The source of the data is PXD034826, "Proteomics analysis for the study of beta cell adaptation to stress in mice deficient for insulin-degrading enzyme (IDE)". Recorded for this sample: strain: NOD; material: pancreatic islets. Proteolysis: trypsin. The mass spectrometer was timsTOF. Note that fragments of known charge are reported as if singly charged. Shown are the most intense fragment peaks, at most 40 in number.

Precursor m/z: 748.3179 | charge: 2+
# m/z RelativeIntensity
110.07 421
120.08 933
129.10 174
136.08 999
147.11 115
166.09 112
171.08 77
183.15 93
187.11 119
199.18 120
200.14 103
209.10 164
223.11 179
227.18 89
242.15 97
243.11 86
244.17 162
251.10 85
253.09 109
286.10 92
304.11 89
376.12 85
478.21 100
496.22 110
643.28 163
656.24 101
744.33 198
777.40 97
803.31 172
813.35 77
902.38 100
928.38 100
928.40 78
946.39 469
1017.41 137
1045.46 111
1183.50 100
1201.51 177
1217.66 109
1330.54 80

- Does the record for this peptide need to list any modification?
  Yes, the following: carbamidomethylation on C6.

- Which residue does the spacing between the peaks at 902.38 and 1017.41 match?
  A gap of 115.03 fits aspartate (D), residue mass 115.03.

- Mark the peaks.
  Imm-H = 110.07; Imm-F = 120.08; y1 = 166.09; internal AGN = 243.11; b2 = 253.09; b5-18 = 478.21; b5 = 496.22; b6 = 656.24; b7 = 803.31; b8 = 902.38; b9 = 1017.41; b13 = 1330.54

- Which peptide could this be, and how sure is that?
  HDAATC[Carbamidomethyl]FVDAGNAF (confidence 0.99)

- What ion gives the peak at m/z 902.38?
  m/z 902.38: b8, the first 8 residues (HDAATCFV), charge 1+.

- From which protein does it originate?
  Alpha-soluble NSF attachment protein (Napa, Q9DB05), residues 79 to 92.